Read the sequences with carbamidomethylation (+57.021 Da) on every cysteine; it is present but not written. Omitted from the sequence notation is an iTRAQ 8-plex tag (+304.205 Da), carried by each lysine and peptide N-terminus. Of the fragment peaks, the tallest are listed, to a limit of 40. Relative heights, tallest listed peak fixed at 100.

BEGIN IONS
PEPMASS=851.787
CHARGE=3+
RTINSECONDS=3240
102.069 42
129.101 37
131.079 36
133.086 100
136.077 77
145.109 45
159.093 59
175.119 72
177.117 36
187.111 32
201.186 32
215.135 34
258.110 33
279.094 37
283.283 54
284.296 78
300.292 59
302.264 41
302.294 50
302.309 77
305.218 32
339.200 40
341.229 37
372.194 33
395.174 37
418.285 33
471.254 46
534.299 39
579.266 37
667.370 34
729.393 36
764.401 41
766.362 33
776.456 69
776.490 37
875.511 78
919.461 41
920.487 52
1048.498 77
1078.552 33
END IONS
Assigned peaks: y1 175.119 | b5 776.456 | b6 875.511 | y8 919.461 | y9 1048.498
Peptide: ISDGVVLFIDAAEGVMLNTER (confidence 0.90)
Chemical formula: C105[13C]7H185N28[15N]O36S; Calculated mass: 2552.3463 Da; Intensity explained: 18%; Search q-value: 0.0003; Precursor neutral mass: 2552.339 Da; Residues whose order the peaks leave open: I1-V5, L7-A12, G14-E20

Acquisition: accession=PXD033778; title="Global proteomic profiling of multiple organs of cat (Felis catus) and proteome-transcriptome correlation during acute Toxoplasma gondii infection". This sample is of Felis catus origin. The peptides result from digestion with trypsin. Instrument | TripleTOF 5600.